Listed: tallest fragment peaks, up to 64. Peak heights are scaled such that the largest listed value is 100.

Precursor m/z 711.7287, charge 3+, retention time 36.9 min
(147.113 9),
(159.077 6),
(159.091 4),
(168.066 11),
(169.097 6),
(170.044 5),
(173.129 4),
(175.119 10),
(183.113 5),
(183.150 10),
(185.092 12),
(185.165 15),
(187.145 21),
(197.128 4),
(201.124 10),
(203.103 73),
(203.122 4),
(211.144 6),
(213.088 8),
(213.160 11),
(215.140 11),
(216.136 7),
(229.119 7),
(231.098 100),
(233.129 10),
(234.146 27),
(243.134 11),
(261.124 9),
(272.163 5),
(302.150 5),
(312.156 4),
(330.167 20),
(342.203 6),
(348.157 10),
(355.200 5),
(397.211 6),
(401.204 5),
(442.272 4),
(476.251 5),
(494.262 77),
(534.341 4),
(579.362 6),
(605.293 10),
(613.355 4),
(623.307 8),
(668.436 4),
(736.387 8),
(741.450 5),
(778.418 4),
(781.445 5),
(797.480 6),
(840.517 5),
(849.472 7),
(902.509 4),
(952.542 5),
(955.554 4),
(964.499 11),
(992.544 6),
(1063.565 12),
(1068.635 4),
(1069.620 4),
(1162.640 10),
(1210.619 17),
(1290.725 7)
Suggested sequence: TEVLETGIKVVDLLEPYSK
Estimated confidence: almost certain
Modified residues: none; Chemical formula: C97H161N21O32; Explained intensity: 73%; Cleavages seen: 14 of 18; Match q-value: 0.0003; Protein match: ATP synthase subunit beta (atpD, A0A0K2G7Z8); Protein positions: 132-150; Protein's organism: Nitrospira moscoviensis
Fragment ions: 147.113 [y1], 159.077 [internal TG], 185.165 [internal VL-CO], 201.124 [internal EV-CO], 203.103 [a2], 213.088 [b2-H2O], 213.160 [internal VL], 215.140 [internal LE-CO], 216.136 [y2-H2O], 229.119 [internal EV], 231.098 [b2], 233.129 [internal PY-CO], 234.146 [y2], 243.134 [internal LE], 261.124 [internal PY], 272.163 [internal TGI], 312.156 [y5++], 330.167 [b3], 342.203 [internal EVL], 348.157 [internal PYS], 397.211 [y3], 401.204 [internal LETG], 476.251 [y4-H2O], 494.262 [y4], 605.293 [y5-H2O], 623.307 [y5], 736.387 [y6], 781.445 [y14++], 849.472 [y7], 902.509 [y16++], 964.499 [y8], 1063.565 [y9], 1162.640 [y10], 1290.725 [y11]

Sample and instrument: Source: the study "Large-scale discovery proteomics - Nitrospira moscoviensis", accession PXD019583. The specimen is from Nitrospira moscoviensis. The digestion used trypsin. MS/MS acquired on Q Exactive.